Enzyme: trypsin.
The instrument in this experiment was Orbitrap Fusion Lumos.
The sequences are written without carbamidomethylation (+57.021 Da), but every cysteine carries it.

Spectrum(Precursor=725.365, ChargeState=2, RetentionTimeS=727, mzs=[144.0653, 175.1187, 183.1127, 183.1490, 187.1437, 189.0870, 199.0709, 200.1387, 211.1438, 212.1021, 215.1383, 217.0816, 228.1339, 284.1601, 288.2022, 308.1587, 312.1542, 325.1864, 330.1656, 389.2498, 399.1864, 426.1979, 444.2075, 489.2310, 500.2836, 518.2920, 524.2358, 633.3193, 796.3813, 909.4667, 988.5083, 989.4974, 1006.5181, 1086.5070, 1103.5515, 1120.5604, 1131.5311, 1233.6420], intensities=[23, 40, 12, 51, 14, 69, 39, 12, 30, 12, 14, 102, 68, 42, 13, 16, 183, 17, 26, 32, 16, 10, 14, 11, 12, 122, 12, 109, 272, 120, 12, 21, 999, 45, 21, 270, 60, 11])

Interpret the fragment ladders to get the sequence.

Precursor m/z = 725.365, charge = 2+, neutral mass = 1448.715 Da.

y series, read from the C-terminus, beginning at water plus a proton (19.018):
y1 175.1187: +156.1009 = R
y2 288.2022: +113.0835 = L/I
y3 389.2498: +101.0476 = T
y4 518.2920: +129.0422 = E
y5 633.3193: +115.0273 = D
y6 796.3813: +163.0620 = Y
y7 909.4667: +113.0854 = L/I
y8 1006.5181: +97.0514 = P
y9 1120.5604: +114.0423 = N
y10 1233.6420: +113.0816 = L/I
From the end of the y ladder to the whole peptide (MH+): 216.08 = perhaps D + T, or E + S (order unknown)

b fragments, read from the N-terminus, starting with one proton (1.007):
b2 217.0816: +216.0743 = perhaps D + T, or E + S (order unknown)
b3 330.1656: +113.0840 = L/I
b4 444.2075: +114.0419 = N

The steps fix <216.0743>LNPLYDETLR, where a mass stands for residues that they leave open. Any L could be I.

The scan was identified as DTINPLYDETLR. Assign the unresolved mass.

- DT: calculated 216.075, observed 216.0743
Peptide mass: 1448.715 Da (calculated).

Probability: 0.99
Fragment assignments: 175.1187: y1 +R | 288.2022: y2 +L | 389.2498: y3 +T | 518.2920: y4 +E | 633.3193: y5 +D | 796.3813: y6 +Y | 909.4667: y7 +L | 1006.5181: y8 +P | 1120.5604: y9 +N | 1233.6420: y10 +I | 217.0816: b2 +DT | 330.1656: b3 +I | 444.2075: b4 +N | 500.2836: y4-H2O | 988.5083: y8-H2O | 989.4974: y8-NH3 | 199.0709: b2-H2O | 312.1542: b3-H2O | 426.1979: b4-H2O | 524.2358: b5-NH3 | 189.0870: a2 | 183.1490: int. PL-CO | 187.1437: int. TI-CO | 200.1387: int. IN-CO | 211.1438: int. PL | 212.1021: int. NP | 215.1383: int. TI | 228.1339: int. IN | 325.1864: int. INP | 489.2310: int. PLYD